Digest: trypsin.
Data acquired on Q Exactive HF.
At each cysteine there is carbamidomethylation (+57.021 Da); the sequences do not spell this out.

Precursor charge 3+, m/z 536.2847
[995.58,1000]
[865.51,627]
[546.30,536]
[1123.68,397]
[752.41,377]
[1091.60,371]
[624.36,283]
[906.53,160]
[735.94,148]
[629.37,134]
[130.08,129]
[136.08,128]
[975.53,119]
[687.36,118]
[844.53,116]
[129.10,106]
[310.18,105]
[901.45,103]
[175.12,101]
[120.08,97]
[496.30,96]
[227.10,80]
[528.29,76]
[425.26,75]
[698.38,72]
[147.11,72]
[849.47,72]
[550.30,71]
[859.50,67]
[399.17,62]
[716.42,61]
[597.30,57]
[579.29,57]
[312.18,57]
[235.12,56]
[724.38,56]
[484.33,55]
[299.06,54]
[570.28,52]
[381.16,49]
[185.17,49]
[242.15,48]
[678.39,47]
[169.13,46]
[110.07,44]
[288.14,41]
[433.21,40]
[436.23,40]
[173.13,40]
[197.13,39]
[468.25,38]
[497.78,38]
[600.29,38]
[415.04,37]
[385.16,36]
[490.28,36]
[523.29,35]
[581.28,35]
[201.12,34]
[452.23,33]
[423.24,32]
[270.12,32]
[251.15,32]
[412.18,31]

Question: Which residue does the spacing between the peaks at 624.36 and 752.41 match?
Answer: The spacing comes out at 128.05. That corresponds to glutamine (Q), residue mass 128.06.

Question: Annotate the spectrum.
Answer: 175.12: y1 +R | 312.18: y2 +H | 425.26: y3 +L | 496.30: y4 +A | 624.36: y5 +Q | 752.41: y6 +Q | 865.51: y7 +L | 497.78: y8^2 +E | 1091.60: y9 +P | 546.30: y9^2 | 399.17: b3-18 | 288.14: a2 | 468.25: PELQ internal | 110.07: imm H

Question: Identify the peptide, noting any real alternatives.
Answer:
* EWTVPELQQALHR [near certain]

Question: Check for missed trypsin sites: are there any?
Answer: Missed cleavages: none.

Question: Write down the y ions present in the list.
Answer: y1, y2, y3, y4, y5, y6, y7, y8 and y9.